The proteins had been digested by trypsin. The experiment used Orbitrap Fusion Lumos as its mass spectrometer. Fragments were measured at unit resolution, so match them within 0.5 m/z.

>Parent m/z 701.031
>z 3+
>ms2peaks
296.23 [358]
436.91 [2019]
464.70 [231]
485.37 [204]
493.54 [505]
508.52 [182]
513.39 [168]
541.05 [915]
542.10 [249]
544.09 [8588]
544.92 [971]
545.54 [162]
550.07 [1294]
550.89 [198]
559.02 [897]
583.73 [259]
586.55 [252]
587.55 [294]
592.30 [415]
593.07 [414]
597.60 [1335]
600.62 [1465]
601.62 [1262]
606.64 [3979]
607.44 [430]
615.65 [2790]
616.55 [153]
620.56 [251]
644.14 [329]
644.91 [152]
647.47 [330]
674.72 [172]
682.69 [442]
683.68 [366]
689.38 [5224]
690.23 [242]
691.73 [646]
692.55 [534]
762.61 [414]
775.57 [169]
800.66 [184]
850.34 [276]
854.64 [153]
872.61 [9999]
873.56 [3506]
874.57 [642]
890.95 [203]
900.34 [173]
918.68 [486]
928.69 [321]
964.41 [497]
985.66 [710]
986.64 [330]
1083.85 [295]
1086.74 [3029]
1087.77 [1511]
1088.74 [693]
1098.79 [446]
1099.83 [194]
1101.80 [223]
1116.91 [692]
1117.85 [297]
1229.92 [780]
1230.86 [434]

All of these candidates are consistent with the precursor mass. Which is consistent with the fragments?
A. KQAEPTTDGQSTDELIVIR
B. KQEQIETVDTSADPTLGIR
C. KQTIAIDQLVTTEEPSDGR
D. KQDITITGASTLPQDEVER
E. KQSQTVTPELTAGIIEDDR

D fits best. Matched b and y ions per candidate: 7 for A, 4 for B, 6 for C, 21 for D and 5 for E.

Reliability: near certain, 99%
Ion assignments:
| m/z | ion |
|---|---|
| 647.47 | y5 |
| 872.61 | y7 |
| 436.91 | y7 2+ |
| 985.66 | y8 |
| 493.54 | y8 2+ |
| 1086.74 | y9 |
| 544.09 | y9 2+ |
| 587.55 | y10 2+ |
| 485.37 | b4 |
| 586.55 | b5 |
| 800.66 | b7 |
| 928.69 | b9 |
| 559.02 | b11 2+ |
| 1229.92 | b12 |
| 615.65 | b12 2+ |
| 850.34 | b16 2+ |
| 1098.79 | b11-H2O |
| 550.07 | b11-H2O 2+ |
| 606.64 | b12-H2O 2+ |
| 873.56 | y7 13C |
| 986.64 | y8 13C |
| 1087.77 | y9 13C |
| 1099.83 | b11-H2O 13C |
| 1230.86 | b12 13C |